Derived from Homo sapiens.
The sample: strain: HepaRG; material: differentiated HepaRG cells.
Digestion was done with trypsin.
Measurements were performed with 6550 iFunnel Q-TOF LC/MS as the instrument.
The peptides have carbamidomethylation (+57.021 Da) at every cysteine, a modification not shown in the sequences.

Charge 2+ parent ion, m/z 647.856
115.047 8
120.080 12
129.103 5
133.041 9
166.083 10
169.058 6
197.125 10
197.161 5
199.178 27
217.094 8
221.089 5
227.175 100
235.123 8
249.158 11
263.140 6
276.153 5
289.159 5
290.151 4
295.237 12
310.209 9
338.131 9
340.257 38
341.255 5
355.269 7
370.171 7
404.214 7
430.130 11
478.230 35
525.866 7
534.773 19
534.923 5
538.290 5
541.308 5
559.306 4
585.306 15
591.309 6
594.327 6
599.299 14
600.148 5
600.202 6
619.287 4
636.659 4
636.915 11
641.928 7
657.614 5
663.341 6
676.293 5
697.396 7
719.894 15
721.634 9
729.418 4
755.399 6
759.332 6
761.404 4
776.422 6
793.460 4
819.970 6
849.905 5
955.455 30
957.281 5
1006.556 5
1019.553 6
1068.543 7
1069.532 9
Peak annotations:
y1-18: 129.103
imm(C(cam)): 133.041
a2: 199.178
b2: 227.175
y2: 276.153
int. LPV: 310.209
b3: 340.257
y8^2: 478.230
y9^2: 534.773
y10^2: 591.309
y5: 599.299
y6: 759.332
b7: 793.460
y8: 955.455
b9: 1019.553
y9: 1068.543
Rank 1: LLLPVCPPEEK (0.99)
Chemical formula: C59H99N13O17S
Theoretical neutral mass: 1293.7003 Da
Matched intensity: 49%
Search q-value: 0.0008